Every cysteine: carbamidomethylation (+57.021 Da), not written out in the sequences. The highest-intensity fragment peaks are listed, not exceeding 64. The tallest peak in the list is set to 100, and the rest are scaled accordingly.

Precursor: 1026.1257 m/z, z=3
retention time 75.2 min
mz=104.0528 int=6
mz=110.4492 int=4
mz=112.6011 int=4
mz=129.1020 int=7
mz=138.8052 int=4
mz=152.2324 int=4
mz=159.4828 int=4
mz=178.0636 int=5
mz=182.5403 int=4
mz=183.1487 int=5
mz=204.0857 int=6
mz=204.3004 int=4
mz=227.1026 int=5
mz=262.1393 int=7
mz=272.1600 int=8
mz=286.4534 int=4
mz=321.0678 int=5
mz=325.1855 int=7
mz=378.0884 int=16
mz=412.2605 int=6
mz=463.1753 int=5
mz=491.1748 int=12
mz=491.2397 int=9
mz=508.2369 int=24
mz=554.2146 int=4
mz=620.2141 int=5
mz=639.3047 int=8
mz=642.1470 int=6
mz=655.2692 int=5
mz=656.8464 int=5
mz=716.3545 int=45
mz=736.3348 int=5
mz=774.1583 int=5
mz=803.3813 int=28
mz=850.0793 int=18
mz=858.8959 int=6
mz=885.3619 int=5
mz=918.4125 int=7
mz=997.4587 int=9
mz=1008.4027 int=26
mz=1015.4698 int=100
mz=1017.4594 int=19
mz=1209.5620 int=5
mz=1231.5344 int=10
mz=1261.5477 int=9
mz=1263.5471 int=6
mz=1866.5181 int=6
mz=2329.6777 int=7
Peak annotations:
262.1393	y2
491.2397	y4
716.3545	y6
803.3813	y7
918.4125	y8
1015.4698	y9
508.2369	y9^2+
1231.5344	y11
321.0678	b2
378.0884	b3
491.1748	b4
620.2141	b5
1261.5477	b11
858.8959	b15^2+
129.1020	y1-H2O
997.4587	y9-H2O
463.1753	a4
227.1026	internal PE
325.1855	internal PLN
104.0528	Imm-M
ID: CCGLETKPEVSPLNMESEPN(+0.98)SPQTQDK, 0.99
Monoisotopic mass: 3075.3471 Da
Share of listed intensity explained: 63%
Bonds covered: 13 of 26

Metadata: Derived from Homo sapiens. Recorded for this sample: material: ejaculated spermatozoa. Enzyme used for proteolysis: trypsin. For these spectra the fragmentation method was HCD.